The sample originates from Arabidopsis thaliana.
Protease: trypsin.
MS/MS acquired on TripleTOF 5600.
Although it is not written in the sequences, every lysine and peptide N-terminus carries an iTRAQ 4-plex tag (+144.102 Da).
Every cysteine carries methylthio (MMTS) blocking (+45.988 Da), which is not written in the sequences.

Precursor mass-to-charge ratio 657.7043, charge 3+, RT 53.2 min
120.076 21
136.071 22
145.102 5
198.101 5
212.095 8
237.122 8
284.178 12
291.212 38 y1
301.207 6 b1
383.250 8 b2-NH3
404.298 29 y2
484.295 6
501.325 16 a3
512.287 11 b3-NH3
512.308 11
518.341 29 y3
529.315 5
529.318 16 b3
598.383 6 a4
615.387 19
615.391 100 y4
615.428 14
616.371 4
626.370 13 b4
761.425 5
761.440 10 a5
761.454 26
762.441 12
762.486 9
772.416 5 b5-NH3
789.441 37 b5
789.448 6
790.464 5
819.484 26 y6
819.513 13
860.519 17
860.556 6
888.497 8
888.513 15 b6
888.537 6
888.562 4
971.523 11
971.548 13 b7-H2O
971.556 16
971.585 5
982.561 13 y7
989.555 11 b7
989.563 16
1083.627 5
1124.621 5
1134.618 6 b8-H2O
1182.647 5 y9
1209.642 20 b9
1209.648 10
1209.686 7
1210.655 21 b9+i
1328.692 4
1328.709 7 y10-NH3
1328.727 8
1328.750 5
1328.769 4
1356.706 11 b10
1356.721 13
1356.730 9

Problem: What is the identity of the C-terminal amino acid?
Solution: K (lysine).

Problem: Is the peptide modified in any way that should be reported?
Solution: None to report.

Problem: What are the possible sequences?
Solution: RVEPYVTYGFPNLK
Probability: 0.99

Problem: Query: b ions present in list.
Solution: b1, b3, b4, b5, b6, b7, b9 and b10.

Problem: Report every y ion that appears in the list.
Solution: y1, y2, y3, y4, y6, y7 and y9.

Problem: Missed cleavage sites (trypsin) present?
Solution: 1 skipped, after R1.